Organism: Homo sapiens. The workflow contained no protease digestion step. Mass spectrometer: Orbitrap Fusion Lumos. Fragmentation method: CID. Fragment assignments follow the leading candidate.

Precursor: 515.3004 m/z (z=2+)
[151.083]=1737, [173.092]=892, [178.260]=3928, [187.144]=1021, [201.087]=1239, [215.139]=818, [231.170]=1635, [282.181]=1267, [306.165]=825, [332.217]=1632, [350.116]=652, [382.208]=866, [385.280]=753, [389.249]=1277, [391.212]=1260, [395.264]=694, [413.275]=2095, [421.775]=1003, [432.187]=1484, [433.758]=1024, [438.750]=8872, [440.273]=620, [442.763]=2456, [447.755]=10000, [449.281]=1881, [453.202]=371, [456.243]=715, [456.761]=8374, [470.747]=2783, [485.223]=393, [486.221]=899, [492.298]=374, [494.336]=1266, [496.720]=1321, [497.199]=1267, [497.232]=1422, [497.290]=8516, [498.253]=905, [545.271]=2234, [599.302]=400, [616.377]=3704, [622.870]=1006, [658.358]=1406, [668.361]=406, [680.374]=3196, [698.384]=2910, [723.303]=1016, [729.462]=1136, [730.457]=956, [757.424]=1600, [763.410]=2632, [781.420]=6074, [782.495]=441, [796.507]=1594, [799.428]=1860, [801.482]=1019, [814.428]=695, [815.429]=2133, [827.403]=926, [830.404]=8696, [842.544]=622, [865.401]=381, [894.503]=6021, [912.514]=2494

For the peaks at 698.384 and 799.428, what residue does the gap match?
Taking the difference yields 101.044, in agreement with threonine (T), residue mass 101.048.

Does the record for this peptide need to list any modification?
No modification to report.

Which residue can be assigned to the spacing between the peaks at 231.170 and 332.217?
Between the peaks lies a gap of 101.047, matching threonine (T), for which the residue mass is 101.048.

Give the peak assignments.
231.170 -> y(2) +LV | 332.217 -> y(3) +T | 801.482 -> y(7) | 698.384 -> b(6) | 799.428 -> b(7) +T | 912.514 -> b(8) +L | 456.761 -> b(8)++ | 680.374 -> b(6)-H2O | 781.420 -> b(7)-H2O | 391.212 -> b(7)-H2O++ | 894.503 -> b(8)-H2O | 447.755 -> b(8)-H2O++

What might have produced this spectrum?
EVARLETLV
Chance of being right: 99%
Apparently also in the isolation window: AEGDLIEHF [z=2] - 201.087 -> b(2) | 432.187 -> y(3) | 486.221 -> b(5) | 545.271 -> y(4) | 599.302 -> b(6) | 658.358 -> y(5) | 830.404 -> y(7) | 865.401 -> b(8)